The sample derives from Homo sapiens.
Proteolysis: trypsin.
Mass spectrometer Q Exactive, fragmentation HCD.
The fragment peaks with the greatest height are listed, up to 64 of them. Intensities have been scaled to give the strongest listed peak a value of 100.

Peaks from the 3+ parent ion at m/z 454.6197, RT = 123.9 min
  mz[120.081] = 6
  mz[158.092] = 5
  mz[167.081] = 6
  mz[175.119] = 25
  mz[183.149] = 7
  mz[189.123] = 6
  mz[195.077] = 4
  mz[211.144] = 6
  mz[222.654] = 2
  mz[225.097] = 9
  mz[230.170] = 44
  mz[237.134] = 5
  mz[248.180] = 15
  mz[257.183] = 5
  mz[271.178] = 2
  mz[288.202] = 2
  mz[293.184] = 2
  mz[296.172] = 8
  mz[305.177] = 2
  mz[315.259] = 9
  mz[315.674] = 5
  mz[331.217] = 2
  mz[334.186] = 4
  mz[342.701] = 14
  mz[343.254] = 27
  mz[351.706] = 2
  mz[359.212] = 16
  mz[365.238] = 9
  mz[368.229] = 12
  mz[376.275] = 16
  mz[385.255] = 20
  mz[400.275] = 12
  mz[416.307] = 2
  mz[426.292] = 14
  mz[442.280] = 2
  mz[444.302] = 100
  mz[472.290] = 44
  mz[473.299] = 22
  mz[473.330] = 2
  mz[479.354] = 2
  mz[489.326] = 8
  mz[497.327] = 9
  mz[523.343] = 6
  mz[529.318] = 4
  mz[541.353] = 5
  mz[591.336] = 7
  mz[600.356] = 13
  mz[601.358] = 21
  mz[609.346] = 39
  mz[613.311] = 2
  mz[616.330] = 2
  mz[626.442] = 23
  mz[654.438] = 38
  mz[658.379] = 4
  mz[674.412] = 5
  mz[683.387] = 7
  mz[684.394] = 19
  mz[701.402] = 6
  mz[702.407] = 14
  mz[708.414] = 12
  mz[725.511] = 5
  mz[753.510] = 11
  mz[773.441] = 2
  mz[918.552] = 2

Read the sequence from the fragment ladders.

Precursor neutral mass is 1360.837 Da (m/z 454.6197, charge state 3+).

Starting from water plus a proton (19.018), the y series reads from the C-terminus:
y1 175.119: +156.101 = R
y2 288.202: +113.083 = L/I
y3 385.255: +97.053 = P
y4 472.290: +87.035 = S
y5 609.346: +137.056 = H
y6 708.414: +99.068 = V
y8 918.552: +210.138 = possibly L/I + P (order not shown)
Difference between MH+ and the last y ion: 443.29 = possibly L/I + T, after taking off the terminal +229.16 (order not shown)

b series, read from the N-terminus, starting from a proton (1.007):
b1 343.254: +342.247 = L/I with the terminal +229.16
b2 444.302: +101.048 = T
b3 541.353: +97.051 = P
b4 654.438: +113.085 = L/I
b5 753.510: +99.072 = V

So the match is (tmt)-LTPIVHSPLR, and its mass works out to 1360.839 Da. Caveat: nothing in these steps tells L from I.

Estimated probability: 99%
Labelled peaks: y1 175.119 | y2 288.202 | y3 385.255 | y4 472.290 | y5 609.346 | y5++ 305.177 | y6 708.414 | y8 918.552 | b1 343.254 | b2 444.302 | b3 541.353 | b4 654.438 | b5 753.510 | y1-NH3 158.092 | y2-NH3 271.178 | y3-NH3 368.229 | y5-H2O 591.336 | y5-H2O++ 296.172 | b2-H2O 426.292 | b3-H2O 523.343 | a1 315.259 | a2 416.307 | a4 626.442 | a5 725.511 | internal PI-CO 183.149 | internal PI 211.144 | internal HS 225.097 | internal VH 237.134 | cleaved tag 230.170